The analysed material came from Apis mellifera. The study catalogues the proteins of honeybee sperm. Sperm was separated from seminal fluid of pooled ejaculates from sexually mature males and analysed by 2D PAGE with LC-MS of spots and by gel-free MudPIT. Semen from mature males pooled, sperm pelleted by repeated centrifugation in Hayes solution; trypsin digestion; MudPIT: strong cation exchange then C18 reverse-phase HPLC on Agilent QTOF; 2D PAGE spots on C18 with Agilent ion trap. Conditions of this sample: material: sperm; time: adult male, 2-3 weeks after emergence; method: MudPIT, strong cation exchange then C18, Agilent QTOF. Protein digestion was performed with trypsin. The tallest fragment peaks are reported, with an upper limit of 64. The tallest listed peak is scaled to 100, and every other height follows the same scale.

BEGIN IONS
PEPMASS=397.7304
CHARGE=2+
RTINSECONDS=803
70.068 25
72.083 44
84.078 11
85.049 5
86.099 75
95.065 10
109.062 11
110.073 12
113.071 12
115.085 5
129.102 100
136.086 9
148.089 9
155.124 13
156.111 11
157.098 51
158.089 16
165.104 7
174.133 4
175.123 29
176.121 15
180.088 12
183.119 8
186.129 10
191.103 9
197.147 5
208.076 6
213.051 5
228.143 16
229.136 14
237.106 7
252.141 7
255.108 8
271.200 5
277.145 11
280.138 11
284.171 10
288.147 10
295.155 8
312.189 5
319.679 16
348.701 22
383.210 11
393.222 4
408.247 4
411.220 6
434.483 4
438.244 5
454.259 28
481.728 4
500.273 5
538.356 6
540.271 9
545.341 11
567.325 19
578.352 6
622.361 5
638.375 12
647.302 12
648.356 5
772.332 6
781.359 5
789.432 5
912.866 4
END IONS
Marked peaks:
ion	m/z
y1	175.123
y2	312.189
y3	383.210
y4	454.259
y5	567.325
y5++	284.171
y6	638.375
y6++	319.679
b2	157.098
b3	228.143
y1-NH3	158.089
y2-NH3	295.155
a2	129.102
internal AAH	280.138
internal IAAH	393.222
immonium V	72.083
immonium L/I	86.099
immonium H	110.073
Assignment: GVAIAAHR
Confidence: 0.90
Modifications: none | Precursor error: -12.1 ppm | Matched intensity: 55% | Bonds covered: 6 of 7 | From protein: Uncharacterized protein LOC102654799 (LOC102654799, A0A7M7MWM1) | Organism: Apis mellifera | Observed mass: 793.446 Da | Cleavage: one end was not made by the enzyme